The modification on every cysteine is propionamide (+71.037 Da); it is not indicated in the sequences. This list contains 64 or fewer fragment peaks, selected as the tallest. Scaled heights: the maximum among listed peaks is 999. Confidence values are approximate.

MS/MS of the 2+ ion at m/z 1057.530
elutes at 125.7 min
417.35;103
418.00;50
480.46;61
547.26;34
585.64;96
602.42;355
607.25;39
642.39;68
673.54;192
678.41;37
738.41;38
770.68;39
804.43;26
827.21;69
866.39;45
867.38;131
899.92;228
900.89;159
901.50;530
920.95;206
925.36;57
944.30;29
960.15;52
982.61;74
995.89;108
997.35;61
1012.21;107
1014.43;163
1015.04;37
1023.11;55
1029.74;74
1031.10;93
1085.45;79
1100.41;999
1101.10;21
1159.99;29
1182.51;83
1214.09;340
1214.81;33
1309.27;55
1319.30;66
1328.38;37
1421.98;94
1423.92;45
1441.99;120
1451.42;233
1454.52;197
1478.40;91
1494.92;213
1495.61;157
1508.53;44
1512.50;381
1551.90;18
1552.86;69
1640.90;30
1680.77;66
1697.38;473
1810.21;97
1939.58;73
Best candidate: NIDMDAQLIAENIAGQLER
How sure: 0.99
Calculated mass: 2113.0474 Da; Share of listed intensity explained: 55%; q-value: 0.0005; Protein: Small ribosomal subunit protein uS3 (rpsC, A0A4P9C8C9); Protein positions: 108-126; Neutral mass: 2113.045 Da; Order not fixed by the main ion series: N1-I2, D3-M4, D5-L8, N12-I13, G15-Q16, L17-R19
Peak identities:
417.35;103 (y3)
418.00;50 (none)
480.46;61 (none)
547.26;34 (none)
585.64;96 (none)
602.42;355 (y5)
607.25;39 (none)
642.39;68 (b6-H2O)
673.54;192 (y6)
678.41;37 (none)
738.41;38 (none)
770.68;39 (none)
804.43;26 (none)
827.21;69 (none)
866.39;45 (none)
867.38;131 (none)
899.92;228 (none)
900.89;159 (none)
901.50;530 (b8)
920.95;206 (none)
925.36;57 (none)
944.30;29 (y17++)
960.15;52 (none)
982.61;74 (none)
995.89;108 (none)
997.35;61 (b9-NH3)
1012.21;107 (none)
1014.43;163 (b9)
1015.04;37 (none)
1023.11;55 (none)
1029.74;74 (y9)
1031.10;93 (none)
1085.45;79 (b10)
1100.41;999 (y10)
1101.10;21 (none)
1159.99;29 (none)
1182.51;83 (none)
1214.09;340 (y11)
1214.81;33 (b11)
1309.27;55 (none)
1319.30;66 (none)
1328.38;37 (none)
1421.98;94 (none)
1423.92;45 (b13-H2O)
1441.99;120 (b13)
1451.42;233 (none)
1454.52;197 (none)
1478.40;91 (none)
1494.92;213 (b14-H2O)
1495.61;157 (b14-NH3)
1508.53;44 (none)
1512.50;381 (b14)
1551.90;18 (b15-H2O)
1552.86;69 (b15-NH3)
1640.90;30 (y15)
1680.77;66 (b16-NH3)
1697.38;473 (none)
1810.21;97 (none)
1939.58;73 (none)

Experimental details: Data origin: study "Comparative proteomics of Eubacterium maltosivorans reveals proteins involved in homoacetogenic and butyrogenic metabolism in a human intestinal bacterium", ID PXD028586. Source organism: Eubacterium maltosivorans. Eubacterium maltosivorans, a human intestinal acetogen, was grown on lactate plus acetate, on H2/CO2, or on glucose to find proteins involved in lactate use and in the Wood-Ljungdahl pathway. Cell proteomes from each growth condition (three biological replicates each) were compared. The sample: material: cells; time: late exponential phase. The digest was prepared with trypsin. Setup: LTQ Orbitrap, CID. Fragments were measured at unit resolution, so match them within 0.5 m/z.